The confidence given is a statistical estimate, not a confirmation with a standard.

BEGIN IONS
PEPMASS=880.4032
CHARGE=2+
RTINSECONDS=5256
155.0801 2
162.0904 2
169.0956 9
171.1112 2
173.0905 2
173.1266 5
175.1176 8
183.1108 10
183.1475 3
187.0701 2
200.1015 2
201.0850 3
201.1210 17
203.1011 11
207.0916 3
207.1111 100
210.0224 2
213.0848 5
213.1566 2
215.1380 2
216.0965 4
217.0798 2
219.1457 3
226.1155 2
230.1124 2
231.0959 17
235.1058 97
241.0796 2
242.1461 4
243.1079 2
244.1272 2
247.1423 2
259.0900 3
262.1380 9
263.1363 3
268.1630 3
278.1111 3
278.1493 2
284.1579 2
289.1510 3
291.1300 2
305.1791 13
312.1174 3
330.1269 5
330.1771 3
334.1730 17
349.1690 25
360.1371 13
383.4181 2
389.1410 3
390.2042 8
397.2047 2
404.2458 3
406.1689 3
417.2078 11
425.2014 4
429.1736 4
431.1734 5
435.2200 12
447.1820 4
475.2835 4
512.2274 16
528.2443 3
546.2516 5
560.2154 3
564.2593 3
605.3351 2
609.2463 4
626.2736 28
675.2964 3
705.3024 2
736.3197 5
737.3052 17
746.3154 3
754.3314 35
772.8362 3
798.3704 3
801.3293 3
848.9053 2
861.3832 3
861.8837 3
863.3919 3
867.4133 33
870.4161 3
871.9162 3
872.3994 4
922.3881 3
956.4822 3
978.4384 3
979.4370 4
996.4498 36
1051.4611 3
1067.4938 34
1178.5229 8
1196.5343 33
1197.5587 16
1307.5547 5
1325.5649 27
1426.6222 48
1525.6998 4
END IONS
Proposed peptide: SFVTEEAEIQNYSDK (99%)
Mods: none
Elemental formula: C76H114N18O30
Precursor mass error: -1.7 ppm
Intensity explained: 81%
Bonds covered: 12 of 14
Matched peaks:
173.0905,int(EA-28)
173.1266,int(VT-28)
183.1108,int(VT-18)
201.0850,int(EA)
201.1210,int(VT)
203.1011,int(TE-28)
207.1111,a2
213.0848,int(TE-18)
219.1457,int(FV-28)
231.0959,int(TE)
235.1058,b2
241.0796,int(EE-18)
242.1461,int(IQ)
243.1079,int(QN)
244.1272,y2-18
247.1423,int(FV)
259.0900,int(EE)
262.1380,y2
278.1111,int(NY)
312.1174,int(EEA-18)
330.1269,int(EEA)
334.1730,b3
349.1690,y3
360.1371,int(TEE)
406.1689,int(QNY)
417.2078,b4-18
425.2014,y7-18(2+)
431.1734,int(TEEA)
435.2200,b4
512.2274,y4
546.2516,b5-18
564.2593,b5
609.2463,y5-17
626.2736,y5
675.2964,b6-18
705.3024,y12-17(2+)
736.3197,y6-18
737.3052,y6-17
754.3314,y6
867.4133,y7
978.4384,y8-18
979.4370,y8-17
996.4498,y8
1067.4938,y9
1178.5229,y10-18
1196.5343,y10
1307.5547,y11-18
1325.5649,y11
1426.6222,y12
1525.6998,y13

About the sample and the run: Protease used: trypsin. Spectra were acquired by HCD fragmentation; the instrument was Q Exactive.